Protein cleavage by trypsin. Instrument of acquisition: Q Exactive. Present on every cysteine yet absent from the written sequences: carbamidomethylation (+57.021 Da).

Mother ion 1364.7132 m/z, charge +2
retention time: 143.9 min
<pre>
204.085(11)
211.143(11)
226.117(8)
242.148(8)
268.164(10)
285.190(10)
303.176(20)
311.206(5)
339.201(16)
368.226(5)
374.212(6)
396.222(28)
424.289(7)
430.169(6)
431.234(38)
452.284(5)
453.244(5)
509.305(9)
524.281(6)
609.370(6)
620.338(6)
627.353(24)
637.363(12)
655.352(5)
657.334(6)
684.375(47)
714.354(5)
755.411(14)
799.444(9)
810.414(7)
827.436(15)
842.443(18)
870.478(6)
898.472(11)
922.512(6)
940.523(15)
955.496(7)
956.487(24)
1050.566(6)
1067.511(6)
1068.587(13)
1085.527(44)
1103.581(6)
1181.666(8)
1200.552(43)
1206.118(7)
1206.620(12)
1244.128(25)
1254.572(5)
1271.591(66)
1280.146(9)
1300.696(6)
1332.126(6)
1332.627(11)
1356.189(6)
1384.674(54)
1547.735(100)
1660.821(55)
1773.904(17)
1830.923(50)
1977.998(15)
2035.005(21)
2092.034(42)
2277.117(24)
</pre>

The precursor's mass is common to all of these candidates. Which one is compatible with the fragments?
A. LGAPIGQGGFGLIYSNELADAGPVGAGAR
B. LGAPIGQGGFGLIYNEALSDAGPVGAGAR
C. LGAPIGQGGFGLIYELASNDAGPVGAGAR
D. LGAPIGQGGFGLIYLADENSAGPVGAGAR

D = LGAPIGQGGFGLIYLADENSAGPVGAGAR. Ion types: b and y; matched: 25 for A, 25 for B, 25 for C and 30 for D.

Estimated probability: 0.99
Assignments: {"int. PI": 211.143, "int. GAP": 226.117, "b3": 242.148, "int. PIG": 268.164, "y3": 303.176, "a4": 311.206, "b4": 339.201, "y4": 374.212, "int. PIGQ": 396.222, "a5": 424.289, "y5": 431.234, "b5": 452.284, "int. PIGQG": 453.244, "b6": 509.305, "a7": 609.370, "b7-NH3": 620.338, "y7": 627.353, "b7": 637.363, "y8": 684.375, "y9": 755.411, "y10": 842.443, "a10": 870.478, "b10": 898.472, "b11": 955.496, "y11": 956.487, "b12-H2O": 1050.566, "y12-H2O": 1067.511, "b12": 1068.587, "y12": 1085.527, "b13": 1181.666, "y13": 1200.552, "y26(2+)": 1244.128, "y14-NH3": 1254.572, "y14": 1271.591, "p-NH3(2+)": 1356.189, "y15": 1384.674, "y16": 1547.735, "y17": 1660.821, "y18": 1773.904, "y19": 1830.923, "y20": 1977.998, "y21": 2035.005, "y22": 2092.034, "y24": 2277.117}